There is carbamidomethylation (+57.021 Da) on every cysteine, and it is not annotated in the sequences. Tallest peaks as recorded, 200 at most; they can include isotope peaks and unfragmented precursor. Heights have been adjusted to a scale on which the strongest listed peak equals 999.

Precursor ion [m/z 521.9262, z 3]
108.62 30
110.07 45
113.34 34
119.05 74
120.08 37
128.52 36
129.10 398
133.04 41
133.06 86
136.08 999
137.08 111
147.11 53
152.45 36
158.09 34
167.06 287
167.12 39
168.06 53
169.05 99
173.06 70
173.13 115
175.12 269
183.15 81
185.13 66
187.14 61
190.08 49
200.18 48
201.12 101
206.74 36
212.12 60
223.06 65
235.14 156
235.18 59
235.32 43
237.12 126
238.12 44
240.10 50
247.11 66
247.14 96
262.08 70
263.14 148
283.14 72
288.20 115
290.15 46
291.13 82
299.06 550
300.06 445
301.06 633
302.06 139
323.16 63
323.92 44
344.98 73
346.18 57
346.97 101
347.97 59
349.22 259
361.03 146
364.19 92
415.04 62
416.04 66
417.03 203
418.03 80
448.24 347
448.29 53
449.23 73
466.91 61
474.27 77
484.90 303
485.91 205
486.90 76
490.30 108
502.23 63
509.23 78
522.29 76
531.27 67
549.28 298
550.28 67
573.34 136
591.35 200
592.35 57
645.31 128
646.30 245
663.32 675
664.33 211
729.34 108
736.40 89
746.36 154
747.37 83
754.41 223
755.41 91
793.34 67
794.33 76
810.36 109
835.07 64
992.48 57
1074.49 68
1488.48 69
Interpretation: KVYVTYM[Oxidation]NTCIR
Est. probability: 0.99
Molecular formula: C68H110N18O20S2
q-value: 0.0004
Neutral mass: 1562.757 Da
Labelled peaks: 175.12 (y1) | 288.20 (y2) | 448.24 (y3) | 549.28 (y4) | 663.32 (y5) | 810.36 (y6) | 490.30 (b4) | 591.35 (b5) | 754.41 (b6) | 158.09 (y1-NH3) | 531.27 (y4-H2O) | 645.31 (y5-H2O) | 646.30 (y5-NH3) | 323.16 (y5-H2O++) | 746.36 (y6-CH4SO) | 793.34 (y6-NH3) | 573.34 (b5-H2O) | 736.40 (b6-H2O) | 200.18 (a2) | 346.18 (int YVT-H2O) | 364.19 (int YVT) | 133.04 (immonium C(cam)) | 136.08 (immonium Y) | 137.08 (immonium Y 13C) | 550.28 (y4 13C) | 664.33 (y5 13C) | 747.37 (y6-CH4SO 13C)

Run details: Recorded for this sample: organism: Arabidopsis thaliana; strain: Columbia; material: native 2D gel piece of submerged culture medium; genotype: wild type; medium: B5 liquid medium with 1% sucrose; extract: in-gel Lys-C/trypsin digest. Digestion of the proteins employed trypsin. Instrument: Q Exactive; fragmentation: HCD.